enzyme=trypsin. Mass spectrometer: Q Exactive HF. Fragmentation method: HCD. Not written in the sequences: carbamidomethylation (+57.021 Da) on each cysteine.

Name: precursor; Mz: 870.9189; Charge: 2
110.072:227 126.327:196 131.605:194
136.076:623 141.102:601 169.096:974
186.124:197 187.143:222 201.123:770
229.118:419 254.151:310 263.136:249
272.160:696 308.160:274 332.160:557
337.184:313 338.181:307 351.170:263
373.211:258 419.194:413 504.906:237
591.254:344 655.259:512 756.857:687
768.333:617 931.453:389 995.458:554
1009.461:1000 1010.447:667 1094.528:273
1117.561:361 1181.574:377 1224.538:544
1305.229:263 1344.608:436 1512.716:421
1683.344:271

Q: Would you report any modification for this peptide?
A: Yes. The peptide carries the following: oxidation on M15.

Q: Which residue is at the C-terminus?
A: It is lysine (K).

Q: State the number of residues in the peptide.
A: 16 residues long.

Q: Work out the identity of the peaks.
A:
351.170  y3
655.259  y6
768.333  y7
995.458  y9
1094.528  y10
1181.574  y11
1344.608  y12
1512.716  y14
756.857  y14++
229.118  b2
591.254  y6-CH4SO
1117.561  y11-CH4SO
308.160  b3-H2O
201.123  a2
332.160  internal PAY
419.194  internal PAYS
136.076  imm Y

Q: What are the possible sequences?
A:
1) EVPAYSVNIICGSGM(ox)K	high

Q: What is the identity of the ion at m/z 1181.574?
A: m/z 1181.574 is assigned as y11, that is, the last 11 residues (SVNIICGSGMK), charge 1+.

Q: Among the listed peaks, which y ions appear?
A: y3, y6, y7, y9, y10, y11, y12 and y14.

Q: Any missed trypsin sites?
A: No.